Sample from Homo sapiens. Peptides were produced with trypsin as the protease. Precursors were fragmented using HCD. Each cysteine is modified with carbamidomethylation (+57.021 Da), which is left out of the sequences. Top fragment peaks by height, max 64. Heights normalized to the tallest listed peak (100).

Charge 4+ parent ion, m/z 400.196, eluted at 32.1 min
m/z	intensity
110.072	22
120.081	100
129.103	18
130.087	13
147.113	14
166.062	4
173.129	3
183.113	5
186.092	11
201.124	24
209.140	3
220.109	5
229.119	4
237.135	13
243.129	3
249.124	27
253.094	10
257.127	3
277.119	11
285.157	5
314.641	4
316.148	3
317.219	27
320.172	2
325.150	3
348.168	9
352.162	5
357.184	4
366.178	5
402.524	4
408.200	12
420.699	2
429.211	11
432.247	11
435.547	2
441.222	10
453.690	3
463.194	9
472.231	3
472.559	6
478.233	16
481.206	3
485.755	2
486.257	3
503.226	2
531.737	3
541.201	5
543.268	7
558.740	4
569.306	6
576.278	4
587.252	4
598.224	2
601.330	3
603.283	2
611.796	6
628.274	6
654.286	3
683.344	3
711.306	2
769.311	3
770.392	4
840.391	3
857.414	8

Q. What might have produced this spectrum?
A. FEVHDISSNHN[Deamidated]GLK [0.99]

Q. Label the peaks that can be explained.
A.
y1: 147.11
y3: 317.22
y4: 432.25
y5: 569.31
y5²⁺: 285.16
y6: 683.34
y8: 857.41
y8²⁺: 429.21
y9²⁺: 485.76
y10²⁺: 543.27
y11²⁺: 611.80
y11³⁺: 408.20
y12³⁺: 441.22
b2: 277.12
b4²⁺: 257.13
b5: 628.27
b5²⁺: 314.64
y1-H2O: 129.10
y1-NH3: 130.09
y8-NH3: 840.39
y8-NH3²⁺: 420.70
y11-NH3²⁺: 603.28
a2: 249.12
internal-IS-CO: 173.13
internal-IS-H2O: 183.11
internal-IS: 201.12
internal-VH-CO: 209.14
internal-EV: 229.12
internal-VH: 237.14
internal-HD: 253.09
internal-EVH-H2O: 348.17
internal-VHD: 352.16
internal-EVH: 366.18
internal-EVHD: 481.21
imm(H): 110.07
imm(F): 120.08
y9²⁺ 13C: 486.26

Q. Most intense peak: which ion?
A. The ion at m/z 120.081 is imm(F), corresponding to the immonium ion of phenylalanine.